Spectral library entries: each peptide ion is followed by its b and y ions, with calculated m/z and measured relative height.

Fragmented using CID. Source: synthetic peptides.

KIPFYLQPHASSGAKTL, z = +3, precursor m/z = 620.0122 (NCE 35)
<peaks>
1. 808.925   999 y15 2+
2. 813.444   140 b15 2+
3. 865.467   118 y16 2+
4. 749.396   44 b14 2+
5. 968.516   44 y10
6. 242.186   40 b2
7. 686.865   37 y13 2+
8. 649.371   33 b5
9. 576.335   33 y6
10. 734.404   22 y8
11. 760.399   21 y14 2+
12. 663.367   17 y7
13. 562.816   16 b9 2+
14. 233.150   15 y2
15. 484.762   14 y10 2+
16. 890.513   13 b7
17. 605.333   12 y12 2+
18. 489.303   9 y5
19. 598.335   9 b10 2+
20. 245.155   9 y5 2+
21. 548.791   9 y11 2+
22. 762.455   7 b6
23. 1096.575   7 y11
24. 641.851   6 b11 2+
25. 361.245   5 y3
26. 685.367   4 b12 2+
27. 863.967   4 b16 2+
28. 871.463   4 y9
29. 1209.659   4 y12
30. 486.307   3 b4
31. 432.282   3 y4
32. 436.235   3 y9 2+
33. 713.878   3 b13 2+
34. 1372.722   2 y13
35. 494.287   2 b8 2+
36. 339.239   1 b3
37. 1195.662   1 b10
38. 1124.625   1 b9
39. 1369.726   1 b12
40. 987.566   1 b8
41. 1497.785   1 b14
42. 181.126   1 y3 2+
43. 325.189   1 b5 2+
44. 1519.790   1 y14
45. 1282.694   1 b11
</peaks>

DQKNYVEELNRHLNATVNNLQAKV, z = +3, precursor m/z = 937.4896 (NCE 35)
<peaks>
1. 1220.141   999 y21 2+
2. 1247.625   757 b21 2+
3. 1283.144   726 b22 2+
4. 1284.188   711 y22 2+
5. 820.413   620 b13 2+
6. 1163.119   611 y20 2+
7. 1032.053   520 y18 2+
8. 1081.587   508 y19 2+
9. 1183.596   503 b20 2+
10. 1171.643   313 y11
11. 1127.054   273 b19 2+
12. 967.532   267 y17 2+
13. 903.011   246 y16 2+
14. 877.405   243 b7
15. 877.434   243 b14 2+
16. 912.953   196 b15 2+
17. 1013.011   186 b17 2+
18. 763.871   182 b12 2+
19. 846.469   181 y15 2+
20. 789.447   177 y14 2+
21. 1057.600   140 y10
22. 986.563   133 y9
23. 786.447   132 y7
24. 885.515   112 y8
25. 748.362   110 b6
26. 1070.032   100 b18 2+
27. 963.477   95 b16 2+
28. 1006.448   71 b8
29. 711.397   64 y13 2+
30. 649.294   62 b5
31. 486.231   60 b4
32. 1119.532   59 b9
33. 672.404   53 y6
34. 445.277   47 y4
35. 317.218   43 y3
36. 558.361   43 y5
37. 1233.575   41 b10
38. 695.341   36 b11 2+
39. 1421.786   30 y13
40. 1389.676   26 b11
41. 372.188   25 b3
42. 1348.217   20 y23 2+
43. 642.867   19 y12 2+
44. 1526.735   18 b12
45. 443.261   17 y8 2+
46. 560.269   15 b9 2+
47. 617.291   15 b10 2+
48. 325.151   11 b5 2+
49. 586.325   9 y11 2+
50. 503.727   9 b8 2+
51. 1639.819   8 b13
52. 529.304   6 y10 2+
53. 439.206   5 b7 2+
54. 1824.899   3 b15
55. 1753.862   2 b14
56. 1577.887   2 y14
57. 1934.057   2 y17
58. 1691.930   1 y15
59. 1805.014   1 y16
</peaks>

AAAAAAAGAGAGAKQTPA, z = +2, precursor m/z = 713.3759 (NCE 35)
<peaks>
1. 668.852   999 b17 2+
2. 672.367   459 y7
3. 800.426   388 y9
4. 754.384   348 b11
5. 626.326   334 b9
6. 683.347   239 b10
7. 928.485   212 y11
8. 615.346   204 y6
9. 811.406   166 b12
10. 1239.644   141 b16
11. 743.405   138 y8
12. 555.289   119 b8
13. 498.267   108 b7
14. 871.463   90 y10
15. 620.326   88 b16 2+
16. 427.230   85 b6
17. 999.522   82 y12
18. 571.302   77 y14 2+
19. 677.857   49 y17 2+
20. 642.339   46 y16 2+
21. 356.193   44 b5
22. 1070.559   34 y13
23. 606.820   25 y15 2+
24. 285.156   24 b4
25. 1141.596   16 y14
26. 500.265   10 y12 2+
27. 1138.596   9 b15
28. 882.443   6 b13
29. 416.214   6 y4
30. 214.119   4 b3
31. 1336.697   4 b17
32. 544.309   4 y5
33. 1010.538   3 b14
34. 288.155   3 y3
35. 1283.670   2 y16
36. 1212.633   2 y15
37. 436.235   1 y10 2+
</peaks>